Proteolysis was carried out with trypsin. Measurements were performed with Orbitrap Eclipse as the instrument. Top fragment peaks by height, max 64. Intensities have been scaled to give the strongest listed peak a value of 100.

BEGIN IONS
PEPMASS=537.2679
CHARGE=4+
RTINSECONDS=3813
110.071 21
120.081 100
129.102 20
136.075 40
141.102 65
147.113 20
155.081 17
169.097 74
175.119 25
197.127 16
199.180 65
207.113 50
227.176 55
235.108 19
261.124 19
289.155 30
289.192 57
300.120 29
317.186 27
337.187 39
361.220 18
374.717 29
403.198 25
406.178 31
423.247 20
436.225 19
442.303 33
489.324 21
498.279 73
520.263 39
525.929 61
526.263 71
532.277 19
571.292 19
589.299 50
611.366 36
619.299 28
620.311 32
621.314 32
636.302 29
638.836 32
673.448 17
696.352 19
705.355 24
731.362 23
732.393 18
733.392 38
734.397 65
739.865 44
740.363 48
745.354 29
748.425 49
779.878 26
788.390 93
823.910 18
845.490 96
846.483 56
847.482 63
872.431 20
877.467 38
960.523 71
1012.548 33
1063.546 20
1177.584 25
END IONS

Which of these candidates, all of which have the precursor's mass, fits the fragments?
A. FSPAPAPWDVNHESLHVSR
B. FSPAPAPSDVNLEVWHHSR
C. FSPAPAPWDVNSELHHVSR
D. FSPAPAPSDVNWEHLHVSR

Result: D, FSPAPAPSDVNWEHLHVSR. Count the b and y ions that match: 14 for A, 15 for B, 16 for C and 21 for D.

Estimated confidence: near certain
Matched peaks: imm(H) (110.071), imm(F) (120.081), y1 (175.119), a2 (207.113), b2 (235.108), int. PSD (300.120), int. PAPA (337.187), y3 (361.220), y6^2+ (374.717), b4 (403.198), y4 (498.279), y13^3+ (525.929), y13^3+ iso1 (526.263), y8^2+ (532.277), b6 (571.292), y9^2+ (589.299), y5 (611.366), y10^2+ (638.836), y11^2+ (696.352), y12^2+ (739.865), y12^2+ iso1 (740.363), y6 (748.425), y13-NH3^2+ (779.878), y13^2+ (788.390), y14^2+ (823.910), y15^2+ (872.431), y7 (877.467), y8 (1063.546), y9 (1177.584)